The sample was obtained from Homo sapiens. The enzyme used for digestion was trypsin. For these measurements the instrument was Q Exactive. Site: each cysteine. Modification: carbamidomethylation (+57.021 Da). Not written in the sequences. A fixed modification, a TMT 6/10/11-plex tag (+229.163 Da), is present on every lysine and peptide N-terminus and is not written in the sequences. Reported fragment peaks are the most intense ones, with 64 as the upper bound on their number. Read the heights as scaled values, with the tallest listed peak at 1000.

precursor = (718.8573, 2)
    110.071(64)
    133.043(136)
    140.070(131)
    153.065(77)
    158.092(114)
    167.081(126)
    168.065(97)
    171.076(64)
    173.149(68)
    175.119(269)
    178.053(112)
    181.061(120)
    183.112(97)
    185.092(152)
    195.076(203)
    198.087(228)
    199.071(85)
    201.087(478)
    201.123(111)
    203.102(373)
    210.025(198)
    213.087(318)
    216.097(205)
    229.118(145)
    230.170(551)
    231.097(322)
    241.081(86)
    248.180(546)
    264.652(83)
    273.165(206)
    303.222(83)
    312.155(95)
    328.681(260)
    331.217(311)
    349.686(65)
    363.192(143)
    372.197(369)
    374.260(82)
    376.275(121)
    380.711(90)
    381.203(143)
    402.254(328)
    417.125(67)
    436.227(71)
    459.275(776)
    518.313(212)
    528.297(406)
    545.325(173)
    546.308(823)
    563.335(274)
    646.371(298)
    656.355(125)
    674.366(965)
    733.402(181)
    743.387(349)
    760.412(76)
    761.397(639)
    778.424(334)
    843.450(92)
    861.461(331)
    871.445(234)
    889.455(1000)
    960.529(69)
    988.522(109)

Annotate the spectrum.
int. SQ-H2O at 198.087 | y2-H2O at 201.087 | int. VE-CO at 201.123 | int. ET-CO at 203.102 | int. ET-H2O at 213.087 | int. SQ at 216.097 | int. VE at 229.118 | cleaved tag at 230.170 | int. ET at 231.097 | a1 at 303.222 | b1 at 331.217 | a2 at 374.260 | b2 at 402.254 | b3 at 459.275 | a4 at 518.313 | b4-H2O at 528.297 | b4 at 546.308 | a5 at 646.371 | b5-H2O at 656.355 | b5 at 674.366 | a6 at 733.402 | b6-H2O at 743.387 | b6 at 761.397 | a7 at 861.461 | b7-H2O at 871.445 | b7 at 889.455 | a8 at 960.529 | b8 at 988.522

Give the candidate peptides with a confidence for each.
TAGSQSQVETEA
Conf.: 99%
Also possible: none close

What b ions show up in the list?
b1, b2, b3, b4, b5, b6, b7 and b8.

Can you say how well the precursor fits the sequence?
Error +0.5 ppm vs. calculated m/z 718.8570.

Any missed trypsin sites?
Count: 0.